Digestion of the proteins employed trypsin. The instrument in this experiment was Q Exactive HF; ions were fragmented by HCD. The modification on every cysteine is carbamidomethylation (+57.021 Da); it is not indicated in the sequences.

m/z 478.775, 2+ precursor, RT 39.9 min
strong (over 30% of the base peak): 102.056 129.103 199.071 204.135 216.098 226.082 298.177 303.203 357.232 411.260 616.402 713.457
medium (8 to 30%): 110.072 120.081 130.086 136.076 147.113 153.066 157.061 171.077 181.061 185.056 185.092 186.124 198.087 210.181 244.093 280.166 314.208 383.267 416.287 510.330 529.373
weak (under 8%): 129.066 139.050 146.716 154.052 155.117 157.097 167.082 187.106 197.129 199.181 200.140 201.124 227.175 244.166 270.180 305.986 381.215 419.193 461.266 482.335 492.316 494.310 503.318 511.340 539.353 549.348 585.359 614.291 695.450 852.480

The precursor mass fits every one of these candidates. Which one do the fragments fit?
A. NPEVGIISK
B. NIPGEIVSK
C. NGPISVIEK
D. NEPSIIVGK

Answer: D

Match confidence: almost certain
Fragment matches: y7 713.457 | a2 216.098 | imm. E 102.056 | int(PSI) 298.177 | y3 303.203 | int(PSII) 411.260 | y7++ 357.232 | b2-H2O 226.082 | y2 204.135 | y1-H2O 129.103 | y6 616.402 | b2 244.093 | y4 416.287 | int(PSI-H2O) 280.166 | int(IIVG) 383.267 | int(PS) 185.092 | int(PSIIV) 510.330 | y5 529.373 | y1-NH3 130.086 | y1 147.113 | int(SII) 314.208 | y2-H2O 186.124 | int(PS-H2O) 167.082 | int(VG) 157.097 | y7-H2O 695.450 | int(SI) 201.124 | int(II) 227.175 | int(II-CO) 199.181 | int(IVG) 270.180 | y2-NH3 187.106